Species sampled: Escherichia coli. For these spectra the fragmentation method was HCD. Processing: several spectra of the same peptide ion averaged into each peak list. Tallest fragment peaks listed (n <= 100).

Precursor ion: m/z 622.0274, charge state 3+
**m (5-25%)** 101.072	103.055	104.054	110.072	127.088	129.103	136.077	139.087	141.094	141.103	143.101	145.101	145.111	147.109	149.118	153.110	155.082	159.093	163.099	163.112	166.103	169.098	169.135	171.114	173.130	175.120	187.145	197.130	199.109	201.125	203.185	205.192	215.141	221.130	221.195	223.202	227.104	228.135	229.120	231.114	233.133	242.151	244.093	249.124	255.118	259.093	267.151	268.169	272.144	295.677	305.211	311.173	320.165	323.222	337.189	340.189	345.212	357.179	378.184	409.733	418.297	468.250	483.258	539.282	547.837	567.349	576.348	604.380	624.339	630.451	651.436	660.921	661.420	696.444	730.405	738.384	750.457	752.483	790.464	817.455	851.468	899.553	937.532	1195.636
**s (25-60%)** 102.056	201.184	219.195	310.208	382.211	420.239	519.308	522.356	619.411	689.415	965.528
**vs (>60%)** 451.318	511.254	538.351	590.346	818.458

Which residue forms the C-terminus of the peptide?
K (lysine).

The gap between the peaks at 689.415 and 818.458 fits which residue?
Taking the difference yields 129.043, in agreement with glutamate (E), residue mass 129.043.

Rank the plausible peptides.
* (itraq8)-DVAVEFFTLSK(itraq8): very strong

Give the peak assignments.
451.318 y1, 538.351 y2, 651.436 y3, 752.483 y4, 899.553 y5, 420.239 b1, 519.308 b2, 590.346 b3, 689.415 b4, 818.458 b5, 965.528 b6, 1195.636 b8-H2O, 661.420 a4, 790.464 a5, 937.532 a6, 102.056 imm. E, 305.211 intact tag

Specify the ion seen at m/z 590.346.
The ion b3 gives the peak at m/z 590.346; it corresponds to the first 3 residues (DVA), charge 1+.

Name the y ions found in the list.
y1, y2, y3, y4 and y5.